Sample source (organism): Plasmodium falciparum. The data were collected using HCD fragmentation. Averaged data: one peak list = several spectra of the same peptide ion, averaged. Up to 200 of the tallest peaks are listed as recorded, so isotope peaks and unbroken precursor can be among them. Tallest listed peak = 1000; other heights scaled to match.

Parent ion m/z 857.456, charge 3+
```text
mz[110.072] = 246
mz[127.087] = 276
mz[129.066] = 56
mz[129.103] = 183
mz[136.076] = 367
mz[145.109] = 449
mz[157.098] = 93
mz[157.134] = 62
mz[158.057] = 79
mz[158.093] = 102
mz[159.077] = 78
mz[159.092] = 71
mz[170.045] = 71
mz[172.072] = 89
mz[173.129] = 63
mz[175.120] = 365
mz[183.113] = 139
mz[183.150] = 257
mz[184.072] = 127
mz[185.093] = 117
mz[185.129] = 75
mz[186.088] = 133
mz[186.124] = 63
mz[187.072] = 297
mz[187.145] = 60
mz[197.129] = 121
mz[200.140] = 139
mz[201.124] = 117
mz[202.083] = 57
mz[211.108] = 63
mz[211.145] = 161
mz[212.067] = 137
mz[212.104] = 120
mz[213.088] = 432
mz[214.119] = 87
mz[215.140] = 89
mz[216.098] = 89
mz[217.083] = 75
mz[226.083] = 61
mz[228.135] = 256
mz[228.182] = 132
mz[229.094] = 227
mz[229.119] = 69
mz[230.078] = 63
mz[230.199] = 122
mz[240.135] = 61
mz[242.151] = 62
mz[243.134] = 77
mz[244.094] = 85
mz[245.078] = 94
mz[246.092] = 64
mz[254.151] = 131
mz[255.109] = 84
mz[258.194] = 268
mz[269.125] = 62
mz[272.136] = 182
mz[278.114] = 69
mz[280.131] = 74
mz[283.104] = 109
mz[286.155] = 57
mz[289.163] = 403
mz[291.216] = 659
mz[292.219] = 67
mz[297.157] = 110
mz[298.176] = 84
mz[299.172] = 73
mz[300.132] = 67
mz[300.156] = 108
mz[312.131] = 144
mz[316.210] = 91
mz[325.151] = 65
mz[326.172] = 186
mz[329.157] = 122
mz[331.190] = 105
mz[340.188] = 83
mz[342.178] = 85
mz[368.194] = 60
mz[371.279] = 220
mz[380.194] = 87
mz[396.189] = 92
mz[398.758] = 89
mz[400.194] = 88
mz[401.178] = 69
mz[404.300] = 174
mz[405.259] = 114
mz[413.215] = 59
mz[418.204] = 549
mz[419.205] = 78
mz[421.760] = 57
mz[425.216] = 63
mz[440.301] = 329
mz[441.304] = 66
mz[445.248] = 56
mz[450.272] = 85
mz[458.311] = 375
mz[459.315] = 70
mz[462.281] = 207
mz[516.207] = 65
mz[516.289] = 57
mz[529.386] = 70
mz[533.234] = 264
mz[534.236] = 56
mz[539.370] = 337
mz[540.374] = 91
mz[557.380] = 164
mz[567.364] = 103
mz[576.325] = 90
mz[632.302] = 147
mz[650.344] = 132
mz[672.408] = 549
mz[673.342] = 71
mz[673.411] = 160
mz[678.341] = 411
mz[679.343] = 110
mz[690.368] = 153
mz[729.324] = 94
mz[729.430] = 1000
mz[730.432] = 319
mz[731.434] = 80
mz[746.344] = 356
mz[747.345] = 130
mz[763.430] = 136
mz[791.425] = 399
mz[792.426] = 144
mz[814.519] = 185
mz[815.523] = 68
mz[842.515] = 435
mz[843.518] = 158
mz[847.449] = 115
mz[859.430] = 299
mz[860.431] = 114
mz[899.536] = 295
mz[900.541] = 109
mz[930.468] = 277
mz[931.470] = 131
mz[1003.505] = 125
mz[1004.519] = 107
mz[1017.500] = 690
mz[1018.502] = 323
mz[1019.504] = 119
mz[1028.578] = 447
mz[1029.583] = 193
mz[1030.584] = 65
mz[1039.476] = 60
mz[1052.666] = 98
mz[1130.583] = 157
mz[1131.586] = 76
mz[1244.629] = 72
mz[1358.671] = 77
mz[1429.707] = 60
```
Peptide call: [iTRAQ4plex]-ILSVDGIGEIANNLSALNVDENR [0.99]
Calculated mass: 2569.3469 Da; Residues whose order the peaks leave open: none
Fragment matches: 145.11 = intact tag | 157.13 = IA-CO internal | 158.09 = y1-NH3 | 159.08 = SA internal | 173.13 = LS-CO internal | 175.12 = y1 | 183.11 = LS-H2O internal | 185.13 = IA internal | 186.09 = AN internal | 186.12 = NV-CO internal | 187.07 = GE internal | 200.14 = NL-CO internal | 201.12 = LS internal | 214.12 = NV internal | 215.14 = EI-CO internal | 216.10 = EN-CO internal | 217.08 = DE-CO internal | 226.08 = EN-H2O internal | 228.14 = NL internal | 229.09 = NN internal | 230.20 = a1 | 243.13 = EI internal | 244.09 = EN internal | 245.08 = DE internal | 258.19 = b1 | 272.14 = y2-NH3 | 289.16 = y2 | 299.17 = IAN internal | 300.13 = ANN internal | 300.16 = IGE internal | 342.18 = NNL internal | 371.28 = b2 | 400.19 = y3-H2O | 401.18 = y3-NH3 | 413.22 = IANN internal | 418.20 = y3 | 419.21 = y3 13C | 440.30 = b3-H2O | 441.30 = b3-H2O 13C | 458.31 = b3 | 459.32 = b3 13C | 516.21 = y4-NH3 | 529.39 = a4 | 533.23 = y4 | 534.24 = y4 13C | 539.37 = b4-H2O | 540.37 = b4-H2O 13C | 557.38 = b4 | 632.30 = y5 | 672.41 = b5 | 673.41 = b5 13C | 729.32 = y6-NH3 | 729.43 = b6 | 730.43 = b6 13C | 731.43 = b6 13C2 | 746.34 = y6 | 747.35 = y6 13C | 814.52 = a7 | 815.52 = a7 13C | 842.52 = b7 | 843.52 = b7 13C | 859.43 = y7 | 860.43 = y7 13C | 899.54 = b8 | 900.54 = b8 13C | 930.47 = y8 | 931.47 = y8 13C | 1017.50 = y9 | 1018.50 = y9 13C | 1019.50 = y9 13C2 | 1028.58 = b9 | 1029.58 = b9 13C | 1030.58 = b9 13C2 | 1130.58 = y10 | 1131.59 = y10 13C | 1244.63 = y11 | 1358.67 = y12 | 1429.71 = y13